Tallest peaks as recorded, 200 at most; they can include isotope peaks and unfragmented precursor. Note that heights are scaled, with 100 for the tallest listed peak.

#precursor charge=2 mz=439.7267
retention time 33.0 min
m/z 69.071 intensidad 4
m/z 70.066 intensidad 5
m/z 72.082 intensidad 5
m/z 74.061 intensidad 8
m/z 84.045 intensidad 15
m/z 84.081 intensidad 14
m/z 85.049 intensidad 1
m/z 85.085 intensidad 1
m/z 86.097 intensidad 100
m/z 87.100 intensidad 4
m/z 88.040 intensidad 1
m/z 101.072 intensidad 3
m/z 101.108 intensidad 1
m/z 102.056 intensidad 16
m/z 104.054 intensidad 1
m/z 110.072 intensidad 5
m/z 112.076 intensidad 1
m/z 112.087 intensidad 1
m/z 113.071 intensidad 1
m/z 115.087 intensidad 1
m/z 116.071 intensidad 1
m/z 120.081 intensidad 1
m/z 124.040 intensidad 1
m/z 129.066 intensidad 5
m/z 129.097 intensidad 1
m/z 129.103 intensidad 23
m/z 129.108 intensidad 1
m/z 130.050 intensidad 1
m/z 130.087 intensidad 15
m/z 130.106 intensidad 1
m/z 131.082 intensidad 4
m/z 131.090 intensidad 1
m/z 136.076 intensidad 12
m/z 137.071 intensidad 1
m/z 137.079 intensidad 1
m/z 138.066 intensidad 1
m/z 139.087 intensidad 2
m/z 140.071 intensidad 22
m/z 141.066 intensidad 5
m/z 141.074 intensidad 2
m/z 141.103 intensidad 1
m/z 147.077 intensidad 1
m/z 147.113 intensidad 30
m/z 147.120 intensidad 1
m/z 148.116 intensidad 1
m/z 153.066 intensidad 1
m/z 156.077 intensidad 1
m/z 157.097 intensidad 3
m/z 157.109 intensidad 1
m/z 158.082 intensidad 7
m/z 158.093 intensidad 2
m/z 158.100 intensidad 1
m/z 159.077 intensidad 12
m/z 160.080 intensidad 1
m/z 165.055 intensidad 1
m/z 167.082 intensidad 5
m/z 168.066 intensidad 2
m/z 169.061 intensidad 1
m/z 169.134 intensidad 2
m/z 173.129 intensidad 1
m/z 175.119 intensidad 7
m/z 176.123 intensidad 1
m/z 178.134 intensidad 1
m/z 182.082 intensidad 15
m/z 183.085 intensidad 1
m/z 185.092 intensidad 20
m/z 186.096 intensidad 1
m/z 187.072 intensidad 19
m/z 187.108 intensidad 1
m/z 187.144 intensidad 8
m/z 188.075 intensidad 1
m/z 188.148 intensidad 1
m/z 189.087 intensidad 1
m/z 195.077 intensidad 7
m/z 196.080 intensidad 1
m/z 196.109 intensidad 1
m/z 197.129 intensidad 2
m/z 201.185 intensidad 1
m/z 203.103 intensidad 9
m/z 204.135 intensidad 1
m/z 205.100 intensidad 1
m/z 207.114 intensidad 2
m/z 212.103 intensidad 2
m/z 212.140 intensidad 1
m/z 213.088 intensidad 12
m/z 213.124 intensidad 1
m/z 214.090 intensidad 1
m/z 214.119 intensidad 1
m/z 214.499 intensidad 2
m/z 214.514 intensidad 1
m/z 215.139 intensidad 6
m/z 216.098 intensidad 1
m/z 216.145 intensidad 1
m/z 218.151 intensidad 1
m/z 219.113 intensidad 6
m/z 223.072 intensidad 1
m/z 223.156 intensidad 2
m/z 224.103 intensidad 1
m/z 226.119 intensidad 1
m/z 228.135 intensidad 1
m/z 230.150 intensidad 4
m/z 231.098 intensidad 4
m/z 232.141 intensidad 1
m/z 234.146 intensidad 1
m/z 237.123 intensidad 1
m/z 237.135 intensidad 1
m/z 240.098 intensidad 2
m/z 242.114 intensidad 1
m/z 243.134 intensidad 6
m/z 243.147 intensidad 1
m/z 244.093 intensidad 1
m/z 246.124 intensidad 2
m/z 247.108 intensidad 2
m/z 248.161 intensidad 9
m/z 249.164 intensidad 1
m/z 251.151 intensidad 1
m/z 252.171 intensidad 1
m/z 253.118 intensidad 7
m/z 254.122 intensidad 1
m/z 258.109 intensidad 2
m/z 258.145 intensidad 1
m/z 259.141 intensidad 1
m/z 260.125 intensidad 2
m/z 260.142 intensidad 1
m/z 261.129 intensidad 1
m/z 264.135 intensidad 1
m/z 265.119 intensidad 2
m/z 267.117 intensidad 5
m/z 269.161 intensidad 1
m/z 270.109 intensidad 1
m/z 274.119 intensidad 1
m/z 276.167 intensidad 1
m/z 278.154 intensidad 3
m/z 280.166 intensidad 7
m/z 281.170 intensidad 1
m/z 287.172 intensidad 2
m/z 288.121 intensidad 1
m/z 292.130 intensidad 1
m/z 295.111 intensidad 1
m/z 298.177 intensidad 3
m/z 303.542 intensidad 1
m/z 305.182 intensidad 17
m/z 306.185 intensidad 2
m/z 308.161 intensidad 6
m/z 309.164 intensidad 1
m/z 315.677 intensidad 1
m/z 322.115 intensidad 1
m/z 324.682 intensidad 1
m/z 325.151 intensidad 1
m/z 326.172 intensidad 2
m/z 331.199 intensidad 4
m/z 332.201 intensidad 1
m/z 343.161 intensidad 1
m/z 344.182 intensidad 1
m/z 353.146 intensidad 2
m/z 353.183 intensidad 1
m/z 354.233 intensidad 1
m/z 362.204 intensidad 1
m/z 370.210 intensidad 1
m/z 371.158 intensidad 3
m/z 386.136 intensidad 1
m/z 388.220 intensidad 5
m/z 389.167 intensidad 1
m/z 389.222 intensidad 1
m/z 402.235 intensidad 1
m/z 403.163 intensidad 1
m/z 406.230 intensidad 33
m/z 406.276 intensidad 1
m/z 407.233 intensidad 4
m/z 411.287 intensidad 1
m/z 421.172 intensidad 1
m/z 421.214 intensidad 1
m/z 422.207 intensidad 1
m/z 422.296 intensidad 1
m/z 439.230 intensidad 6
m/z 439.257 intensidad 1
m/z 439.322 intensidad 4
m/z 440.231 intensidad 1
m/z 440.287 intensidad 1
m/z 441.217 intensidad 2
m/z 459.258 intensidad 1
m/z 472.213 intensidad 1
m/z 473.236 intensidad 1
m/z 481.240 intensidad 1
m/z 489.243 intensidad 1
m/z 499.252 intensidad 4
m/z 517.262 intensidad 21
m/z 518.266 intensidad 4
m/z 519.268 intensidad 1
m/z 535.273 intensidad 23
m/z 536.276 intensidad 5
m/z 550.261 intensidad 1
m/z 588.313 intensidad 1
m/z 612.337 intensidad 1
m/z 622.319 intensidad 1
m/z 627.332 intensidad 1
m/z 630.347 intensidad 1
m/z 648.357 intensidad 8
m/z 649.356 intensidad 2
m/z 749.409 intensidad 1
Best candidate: ETIETGTK
Match confidence: almost certain, 99%
Mass error: -0.5 ppm | Backbone bonds with an ion: 7 of 7 | Neutral mass: 877.439 Da | Order taken from the database: none
Labelled peaks:
- 86.097: immonium L/I
- 406.230: y4
- 147.113: y1
- 535.273: y5
- 129.103: y1-H2O
- 517.262: y5-H2O
- 305.182: y3
- 102.056: a1
- 130.087: y1-NH3
- 84.045: immonium E-H2O
- 84.081: immonium K-NH3
- 159.077: internal TG
- 213.088: b2-H2O
- 203.103: a2
- 248.161: y2
- 187.144: internal TI-CO
- 648.357: y6
- 74.061: immonium T
- 243.134: internal IE
- 215.139: internal TI
- 141.066: internal TG-H2O
- 388.220: y4-H2O
- 536.276: y5 iso1
- 231.098: b2
- 131.082: internal TG-CO
- 230.150: y2-H2O
- 407.233: y4 iso1
- 87.100: immonium L/I iso1
- 518.266: y5-H2O iso1
- 287.172: y3-H2O
- 649.356: y6 iso1
- 260.125: internal TGT
- 197.129: internal TI-H2O
- 326.172: b3-H2O
- 306.185: y3 iso1
- 630.347: y6-H2O
- 101.108: immonium K
- 389.167: internal ETGT
- 148.116: y1 iso1
- 242.114: internal TGT-H2O
- 315.677: y6-H2O++
- 270.109: internal ETG-H2O
- 85.085: immonium K-NH3 iso1
- 188.148: internal TI-CO iso1
- 749.409: y7
- 214.090: b2-H2O iso1
- 324.682: y6++
- 261.129: internal TGT iso1
- 131.090: y1-NH3 iso1
- 519.268: y5-H2O iso2
- 249.164: y2 iso1
- 85.049: immonium E-H2O iso1
- 216.145: internal TI iso1
- 160.080: internal TG iso1
- 288.121: internal ETG
- 389.222: y4-H2O iso1
- 344.182: b3

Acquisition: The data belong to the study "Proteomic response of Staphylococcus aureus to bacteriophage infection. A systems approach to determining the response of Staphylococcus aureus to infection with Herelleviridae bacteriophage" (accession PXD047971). This one is from Staphylococcus aureus. Sample conditions: strain: SA191REV (sequence type 239); material: cells; medium: LB. The digest was prepared with trypsin. Mass spectrometer used: Q Exactive HF.